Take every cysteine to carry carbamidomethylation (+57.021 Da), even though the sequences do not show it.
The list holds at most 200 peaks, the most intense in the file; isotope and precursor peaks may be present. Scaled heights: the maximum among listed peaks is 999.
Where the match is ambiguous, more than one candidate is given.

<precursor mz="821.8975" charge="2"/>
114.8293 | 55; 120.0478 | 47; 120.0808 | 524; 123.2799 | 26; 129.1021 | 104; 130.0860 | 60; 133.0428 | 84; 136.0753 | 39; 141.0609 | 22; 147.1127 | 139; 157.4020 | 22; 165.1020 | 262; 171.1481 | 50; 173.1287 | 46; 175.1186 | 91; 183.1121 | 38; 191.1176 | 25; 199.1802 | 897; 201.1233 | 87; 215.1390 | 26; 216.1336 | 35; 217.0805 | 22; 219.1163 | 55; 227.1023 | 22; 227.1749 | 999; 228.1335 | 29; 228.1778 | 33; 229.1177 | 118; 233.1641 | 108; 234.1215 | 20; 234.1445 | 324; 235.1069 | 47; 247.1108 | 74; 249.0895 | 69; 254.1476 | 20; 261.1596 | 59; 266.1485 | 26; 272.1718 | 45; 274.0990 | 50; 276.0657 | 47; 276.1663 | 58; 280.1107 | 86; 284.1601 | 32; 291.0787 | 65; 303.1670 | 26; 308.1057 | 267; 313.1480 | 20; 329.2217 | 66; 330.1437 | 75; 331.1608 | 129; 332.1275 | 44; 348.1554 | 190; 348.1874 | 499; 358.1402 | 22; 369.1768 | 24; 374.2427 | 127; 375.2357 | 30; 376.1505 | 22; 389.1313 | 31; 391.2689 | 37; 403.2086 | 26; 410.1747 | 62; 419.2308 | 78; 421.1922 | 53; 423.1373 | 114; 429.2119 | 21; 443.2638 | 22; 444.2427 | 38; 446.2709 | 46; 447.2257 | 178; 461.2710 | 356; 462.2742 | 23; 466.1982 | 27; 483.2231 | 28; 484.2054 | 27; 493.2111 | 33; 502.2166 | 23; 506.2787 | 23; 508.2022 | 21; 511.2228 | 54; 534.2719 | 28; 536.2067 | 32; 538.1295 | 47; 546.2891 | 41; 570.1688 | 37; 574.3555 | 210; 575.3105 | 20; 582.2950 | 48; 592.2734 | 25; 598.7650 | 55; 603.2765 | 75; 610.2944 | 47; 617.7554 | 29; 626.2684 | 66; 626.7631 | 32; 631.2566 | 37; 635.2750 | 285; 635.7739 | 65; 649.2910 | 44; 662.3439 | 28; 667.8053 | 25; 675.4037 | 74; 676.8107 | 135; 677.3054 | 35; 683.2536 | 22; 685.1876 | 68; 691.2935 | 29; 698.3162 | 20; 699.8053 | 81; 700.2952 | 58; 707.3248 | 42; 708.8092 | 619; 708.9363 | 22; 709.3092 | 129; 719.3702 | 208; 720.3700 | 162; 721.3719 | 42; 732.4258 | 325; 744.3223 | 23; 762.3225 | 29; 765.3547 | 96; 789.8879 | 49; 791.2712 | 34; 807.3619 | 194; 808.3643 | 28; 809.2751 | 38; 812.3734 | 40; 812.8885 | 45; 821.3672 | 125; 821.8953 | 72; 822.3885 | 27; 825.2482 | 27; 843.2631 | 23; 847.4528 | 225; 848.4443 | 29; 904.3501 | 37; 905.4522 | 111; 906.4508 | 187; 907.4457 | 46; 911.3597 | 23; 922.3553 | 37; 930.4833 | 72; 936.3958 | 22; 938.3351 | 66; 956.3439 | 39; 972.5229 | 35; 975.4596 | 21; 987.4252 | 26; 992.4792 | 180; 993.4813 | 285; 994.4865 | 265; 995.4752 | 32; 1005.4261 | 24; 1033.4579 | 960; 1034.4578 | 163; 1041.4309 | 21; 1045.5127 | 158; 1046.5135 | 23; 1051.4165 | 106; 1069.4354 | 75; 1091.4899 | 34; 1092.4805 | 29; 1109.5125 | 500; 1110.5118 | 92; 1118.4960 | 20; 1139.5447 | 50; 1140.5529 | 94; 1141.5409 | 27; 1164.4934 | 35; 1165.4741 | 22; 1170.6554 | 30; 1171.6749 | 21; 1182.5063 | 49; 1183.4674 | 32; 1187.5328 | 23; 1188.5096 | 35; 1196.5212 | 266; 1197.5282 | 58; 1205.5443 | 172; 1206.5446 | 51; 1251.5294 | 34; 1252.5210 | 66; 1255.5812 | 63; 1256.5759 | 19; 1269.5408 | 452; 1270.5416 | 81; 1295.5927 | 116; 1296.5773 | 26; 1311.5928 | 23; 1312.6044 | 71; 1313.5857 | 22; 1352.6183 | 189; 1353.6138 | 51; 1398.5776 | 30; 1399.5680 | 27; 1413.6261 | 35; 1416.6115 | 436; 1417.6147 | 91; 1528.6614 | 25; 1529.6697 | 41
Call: ILFCDM(ox)DGTLLNSK (99%)
Modified residues: oxidation on M6
Theoretical neutral mass: 1641.7742 Da
Mass error: +3.8 ppm
Intensity explained: 56%
Cleavages seen: 12 of 13
Order not shown by the fragments: D5-M6
Explained peaks:
* 147.1127 = y1
* 234.1445 = y2
* 348.1874 = y3
* 461.2710 = y4
* 574.3555 = y5
* 675.4037 = y6
* 732.4258 = y7
* 847.4528 = y8
* 1109.5125 = y10
* 1269.5408 = y11
* 635.2750 = y11^2+
* 1416.6115 = y12
* 708.8092 = y12^2+
* 765.3547 = y13^2+
* 227.1749 = b2
* 374.2427 = b3
* 534.2719 = b4
* 911.3597 = b7
* 1069.4354 = b9
* 1182.5063 = b10
* 1295.5927 = b11
* 129.1021 = y1-18
* 130.0860 = y1-17
* 216.1336 = y2-18
* 331.1608 = y3-17
* 443.2638 = y4-18
* 444.2427 = y4-17
* 930.4833 = y9-64
* 1045.5127 = y10-64
* 1205.5443 = y11-64
* 1251.5294 = y11-18
* 1252.5210 = y11-17
* 603.2765 = y11-64^2+
* 626.2684 = y11-18^2+
* 1352.6183 = y12-64
* 676.8107 = y12-64^2+
* 699.8053 = y12-18^2+
* 700.2952 = y12-17^2+
* 1005.4261 = b9-64
* 1051.4165 = b9-18
* 1164.4934 = b10-18
* 199.1802 = a2
* 506.2787 = a4
* 1041.4309 = a9
* 812.8885 = prec-18^2+
* 821.8953 = prec^2+
* 215.1390 = TL internal
* 228.1335 = LN internal
* 233.1641 = LF-28 internal
* 261.1596 = LF internal
* 276.0657 = CD internal
* 280.1107 = FC-28 internal
* 308.1057 = FC internal
* 421.1922 = LFC internal
* 538.1295 = CDM(ox)D internal
* 570.1688 = FCDM(ox) internal
* 120.0808 = imm F
* 133.0428 = imm C(cam)
* 228.1778 = b2 isotope
* 462.2742 = y4 isotope
* 635.7739 = y11^2+ isotope
* 709.3092 = y12^2+ isotope
* 1046.5135 = y10-64 isotope
* 1110.5118 = y10 isotope
* 1206.5446 = y11-64 isotope
* 1270.5416 = y11 isotope
* 1353.6138 = y12-64 isotope
* 1417.6147 = y12 isotope
Probable second peptide in the scan: VTM(ox)VYPEPFCMPR, charge 2, m/z 821.88; its peaks: y1 175.1186, b2 201.1233, y2 272.1718, b3 348.1554, y3 403.2086, b4 447.2257, y6 807.3619, y8 1033.4579, y9 1196.5212

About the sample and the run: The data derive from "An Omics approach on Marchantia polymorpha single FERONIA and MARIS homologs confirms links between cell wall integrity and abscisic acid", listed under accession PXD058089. Organism: Marchantia polymorpha. Recorded for this sample: run type: fraction series; material: thallus with rhizoids; pooled conditions: Tak-1, Tak-2, Mpfer-1, Mpmri-1; extract: strong cation exchange fractionation; fraction: SCX fraction 6. Digestion: trypsin. Instrument: Q Exactive Plus, HCD.